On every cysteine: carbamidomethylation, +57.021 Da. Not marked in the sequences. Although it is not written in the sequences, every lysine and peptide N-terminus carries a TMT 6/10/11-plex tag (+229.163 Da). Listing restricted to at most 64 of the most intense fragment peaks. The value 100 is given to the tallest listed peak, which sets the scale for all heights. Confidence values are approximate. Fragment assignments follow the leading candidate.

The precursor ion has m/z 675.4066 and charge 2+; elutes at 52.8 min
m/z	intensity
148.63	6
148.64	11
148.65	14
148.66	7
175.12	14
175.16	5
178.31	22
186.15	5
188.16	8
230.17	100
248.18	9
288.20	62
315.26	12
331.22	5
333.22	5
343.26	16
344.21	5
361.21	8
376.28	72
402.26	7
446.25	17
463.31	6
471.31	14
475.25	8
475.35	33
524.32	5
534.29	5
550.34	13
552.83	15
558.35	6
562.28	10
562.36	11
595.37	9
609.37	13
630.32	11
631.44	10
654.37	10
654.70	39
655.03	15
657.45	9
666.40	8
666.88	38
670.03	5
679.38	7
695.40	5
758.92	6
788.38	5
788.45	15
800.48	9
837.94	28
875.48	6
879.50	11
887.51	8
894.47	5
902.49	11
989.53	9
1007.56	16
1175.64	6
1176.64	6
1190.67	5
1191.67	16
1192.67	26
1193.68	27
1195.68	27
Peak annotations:
376.28: y(1)
463.31: y(2)
550.34: y(3)
679.38: y(4)
879.50: y(6)
1007.56: y(7)
343.26: b(1)
471.31: b(2)
558.35: b(3)
800.48: b(5)
887.51: b(6)
315.26: a(1)
666.40: precursor-H2O++
230.17: cleaved tag
First choice: LQSLESSK (prob. 0.99)
PTMs: only the fixed ones; Mass error: +1.4 ppm; Share of listed intensity explained: 31%; Cleavages seen: 7 of 7; Observed mass: 1348.799 Da

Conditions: Sample source (organism): Arabidopsis thaliana. Recorded for this sample: strain: Col-4; material: seedlings; genotype: wild type; medium: half-strength Murashige and Skoog, 1% sucrose, agar; fraction: 5. Digested with trypsin. Fragmentation was carried out by HCD, with Orbitrap Fusion Lumos as the instrument.